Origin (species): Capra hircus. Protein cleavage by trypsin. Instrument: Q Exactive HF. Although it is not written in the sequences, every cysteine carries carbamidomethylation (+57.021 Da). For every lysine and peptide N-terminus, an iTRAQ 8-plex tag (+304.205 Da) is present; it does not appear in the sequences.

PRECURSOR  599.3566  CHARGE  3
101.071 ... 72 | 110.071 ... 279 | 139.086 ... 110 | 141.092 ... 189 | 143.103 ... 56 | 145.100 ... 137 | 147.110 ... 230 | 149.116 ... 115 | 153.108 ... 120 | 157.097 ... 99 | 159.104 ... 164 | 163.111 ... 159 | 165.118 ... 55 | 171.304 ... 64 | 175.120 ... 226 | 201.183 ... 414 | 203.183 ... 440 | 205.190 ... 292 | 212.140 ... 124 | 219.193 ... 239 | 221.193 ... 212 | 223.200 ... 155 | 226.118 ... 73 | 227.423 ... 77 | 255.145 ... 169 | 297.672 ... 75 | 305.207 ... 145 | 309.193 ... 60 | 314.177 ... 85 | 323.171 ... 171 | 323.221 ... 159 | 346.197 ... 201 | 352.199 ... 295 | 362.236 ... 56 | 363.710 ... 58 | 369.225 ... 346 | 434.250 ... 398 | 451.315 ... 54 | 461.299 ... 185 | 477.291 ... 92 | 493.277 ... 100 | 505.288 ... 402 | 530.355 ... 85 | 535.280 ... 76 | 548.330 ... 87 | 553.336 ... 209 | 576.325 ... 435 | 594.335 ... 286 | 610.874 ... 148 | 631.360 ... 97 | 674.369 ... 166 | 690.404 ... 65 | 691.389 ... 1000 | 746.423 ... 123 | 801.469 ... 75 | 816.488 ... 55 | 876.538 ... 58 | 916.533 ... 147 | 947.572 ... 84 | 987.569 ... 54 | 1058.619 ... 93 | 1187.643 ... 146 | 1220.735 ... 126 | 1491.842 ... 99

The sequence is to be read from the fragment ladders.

With m/z 599.3566 and charge 3+, the precursor has a neutral mass of 1795.048 Da.

Stepping through the y ions from the C-terminus, beginning from water plus a proton (19.018):
y1 175.120: +156.102 = R
y3 369.225: +194.105 = tentatively P + P
y5 594.335: +225.110 = maybe P + Q; order not shown
y6 691.389: +97.054 = P
y8 1220.735: +529.346 = maybe K(+304.21) + P; order not shown
Final y -> MH+: 575.32 = maybe D + R, after taking off the terminal +304.21; order not shown

Here is the b series, read from the N-terminus and starting from a proton (1.007):
b1 434.250: +433.243 = E with the terminal +304.21
b2 505.288: +71.038 = A
b3 576.325: +71.037 = A

Partial sequence: EAA[529.346 Da]P[225.110 Da][194.105 Da]R.

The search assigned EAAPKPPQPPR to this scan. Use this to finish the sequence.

Gap 529.346 -> PK(+304.21) (529.353)
Gap 225.110 -> PQ (225.111)
Gap 194.105 -> PP (194.106)
Peptide mass: 1795.057 Da (calculated).

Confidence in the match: 0.99
Peak assignments: immonium Q = 101.071; y1 = 175.120; int. PQ = 226.118; y2-NH3 = 255.145; y5++ = 297.672; int. PPQ = 323.171; y6++ = 346.197; y3-NH3 = 352.199; y3 = 369.225; b1 = 434.250; a2 = 477.291; b2 = 505.288; a3 = 548.330; b5++ = 553.336; b3 = 576.325; y5 = 594.335; y8++ = 610.874; y6-NH3 = 674.369; y6 = 691.389; y8 = 1220.735